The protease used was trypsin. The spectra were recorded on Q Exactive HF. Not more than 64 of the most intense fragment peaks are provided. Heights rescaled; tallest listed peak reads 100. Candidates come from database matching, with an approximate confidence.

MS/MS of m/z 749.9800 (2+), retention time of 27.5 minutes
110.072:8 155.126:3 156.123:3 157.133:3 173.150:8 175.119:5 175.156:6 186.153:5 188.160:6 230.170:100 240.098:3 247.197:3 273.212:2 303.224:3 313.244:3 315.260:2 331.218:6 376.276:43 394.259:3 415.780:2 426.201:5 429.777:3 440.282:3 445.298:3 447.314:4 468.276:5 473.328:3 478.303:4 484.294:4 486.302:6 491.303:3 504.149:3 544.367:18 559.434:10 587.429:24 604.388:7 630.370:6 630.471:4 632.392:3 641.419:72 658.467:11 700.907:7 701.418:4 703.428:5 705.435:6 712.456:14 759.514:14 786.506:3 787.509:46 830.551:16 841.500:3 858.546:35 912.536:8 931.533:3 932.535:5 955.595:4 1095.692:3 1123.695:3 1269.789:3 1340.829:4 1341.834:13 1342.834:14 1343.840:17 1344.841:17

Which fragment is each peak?
230.170: cleaved tag; 641.419: y4; 787.509: b3; 376.276: y1; 858.546: b4; 587.429: b1; 544.367: y3; 830.551: a4; 712.456: y5; 759.514: a3; 658.467: b2; 559.434: a1; 912.536: y7; 630.471: a2; 478.303: b5++; 447.314: y2; 955.595: b5; 429.777: b4++; 841.500: y6; 1123.695: b7; 1095.692: a7

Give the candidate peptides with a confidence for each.
- [+229.1629]-K[+229.1629]AEAPPAK[+229.1629] (very likely)

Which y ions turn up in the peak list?
y1, y2, y3, y4, y5, y6 and y7.